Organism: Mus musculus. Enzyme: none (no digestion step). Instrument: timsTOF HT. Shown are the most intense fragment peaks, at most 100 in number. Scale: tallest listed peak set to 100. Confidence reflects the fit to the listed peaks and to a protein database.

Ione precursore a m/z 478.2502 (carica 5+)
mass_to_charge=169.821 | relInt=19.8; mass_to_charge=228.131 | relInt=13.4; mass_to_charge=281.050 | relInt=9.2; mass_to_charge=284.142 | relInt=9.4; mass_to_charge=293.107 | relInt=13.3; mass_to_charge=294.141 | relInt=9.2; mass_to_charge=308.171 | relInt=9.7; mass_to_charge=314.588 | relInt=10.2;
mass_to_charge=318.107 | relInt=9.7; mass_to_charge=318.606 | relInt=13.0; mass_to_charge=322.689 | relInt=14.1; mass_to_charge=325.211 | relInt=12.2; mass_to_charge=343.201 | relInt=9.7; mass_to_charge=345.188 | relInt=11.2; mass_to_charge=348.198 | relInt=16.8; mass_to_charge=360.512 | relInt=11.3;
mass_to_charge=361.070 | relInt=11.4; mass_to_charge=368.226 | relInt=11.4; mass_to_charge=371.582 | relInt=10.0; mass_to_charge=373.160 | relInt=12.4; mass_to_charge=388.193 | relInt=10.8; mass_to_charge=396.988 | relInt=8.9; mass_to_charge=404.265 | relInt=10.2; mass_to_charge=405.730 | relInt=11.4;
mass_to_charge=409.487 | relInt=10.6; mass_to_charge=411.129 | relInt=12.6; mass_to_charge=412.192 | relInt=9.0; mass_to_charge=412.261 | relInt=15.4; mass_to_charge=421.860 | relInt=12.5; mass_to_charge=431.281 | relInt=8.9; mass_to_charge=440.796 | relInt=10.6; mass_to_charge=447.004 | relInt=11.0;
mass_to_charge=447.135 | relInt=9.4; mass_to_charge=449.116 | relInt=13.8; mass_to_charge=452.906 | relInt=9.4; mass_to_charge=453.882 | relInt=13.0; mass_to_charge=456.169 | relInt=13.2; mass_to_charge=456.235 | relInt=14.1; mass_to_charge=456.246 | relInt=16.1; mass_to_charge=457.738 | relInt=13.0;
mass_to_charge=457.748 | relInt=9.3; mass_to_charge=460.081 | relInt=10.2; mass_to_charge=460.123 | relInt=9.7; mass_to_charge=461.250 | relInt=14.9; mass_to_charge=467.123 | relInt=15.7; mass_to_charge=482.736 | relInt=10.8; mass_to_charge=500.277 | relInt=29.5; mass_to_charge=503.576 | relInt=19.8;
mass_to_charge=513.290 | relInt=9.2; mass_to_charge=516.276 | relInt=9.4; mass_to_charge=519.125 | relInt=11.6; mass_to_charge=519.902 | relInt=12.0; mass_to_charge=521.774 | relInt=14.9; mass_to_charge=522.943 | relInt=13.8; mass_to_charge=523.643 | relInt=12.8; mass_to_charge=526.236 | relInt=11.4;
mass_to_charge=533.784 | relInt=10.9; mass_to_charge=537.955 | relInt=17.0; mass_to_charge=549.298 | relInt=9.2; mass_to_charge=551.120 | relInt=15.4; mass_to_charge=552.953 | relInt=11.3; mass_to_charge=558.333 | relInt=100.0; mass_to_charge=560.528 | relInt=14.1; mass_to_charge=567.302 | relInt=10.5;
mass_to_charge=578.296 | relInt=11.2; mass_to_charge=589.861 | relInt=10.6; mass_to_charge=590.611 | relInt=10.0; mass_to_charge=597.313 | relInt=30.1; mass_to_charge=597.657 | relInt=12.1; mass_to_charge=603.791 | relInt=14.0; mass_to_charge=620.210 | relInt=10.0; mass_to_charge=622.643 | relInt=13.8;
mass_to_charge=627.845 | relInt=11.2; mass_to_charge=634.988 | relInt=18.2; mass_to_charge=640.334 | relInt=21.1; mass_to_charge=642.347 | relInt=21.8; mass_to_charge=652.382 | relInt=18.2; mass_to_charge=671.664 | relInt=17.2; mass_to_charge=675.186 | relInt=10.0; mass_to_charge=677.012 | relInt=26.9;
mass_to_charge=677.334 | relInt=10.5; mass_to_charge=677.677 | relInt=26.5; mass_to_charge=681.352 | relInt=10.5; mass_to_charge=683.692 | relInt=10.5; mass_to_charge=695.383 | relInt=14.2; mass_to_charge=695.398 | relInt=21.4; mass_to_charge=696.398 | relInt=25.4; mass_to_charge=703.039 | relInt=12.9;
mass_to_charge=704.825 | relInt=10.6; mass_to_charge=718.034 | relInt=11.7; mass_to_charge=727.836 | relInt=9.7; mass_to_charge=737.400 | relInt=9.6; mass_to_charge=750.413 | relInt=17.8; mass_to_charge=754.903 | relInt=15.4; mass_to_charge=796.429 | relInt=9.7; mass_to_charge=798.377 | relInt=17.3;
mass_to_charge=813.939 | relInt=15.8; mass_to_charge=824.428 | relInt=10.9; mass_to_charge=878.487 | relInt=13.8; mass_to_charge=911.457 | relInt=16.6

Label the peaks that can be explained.
228.131: b2+ | 348.198: y6++ | 412.261: int GVRV | 456.235: y8++ | 500.277: y13+++ | 558.333: y5+ | 578.296: y10++ | 597.313: y15+++ | 640.334: y16+++ | 642.347: y11++ | 695.398: y6+ | 813.939: y14++ | 824.428: y7+ | 911.457: y8+

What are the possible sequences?
#1 LNLQEYQSKKLMSEHGVRVQ [probable, 90%]

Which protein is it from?
Succinate--CoA ligase [GDP-forming] subunit beta, mitochondrial (Suclg2, Q9Z2I8), residues 39 to 58.

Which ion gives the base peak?
The peak at m/z 558.333 is the ion y5+, which here means the last 5 residues (GVRVQ), charge 1+.

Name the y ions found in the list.
y5, y6, y7, y8, y10, y11, y13, y14, y15 and y16.

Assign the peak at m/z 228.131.
m/z 228.131 represents b2+, namely the first 2 residues (LN), charge 1+.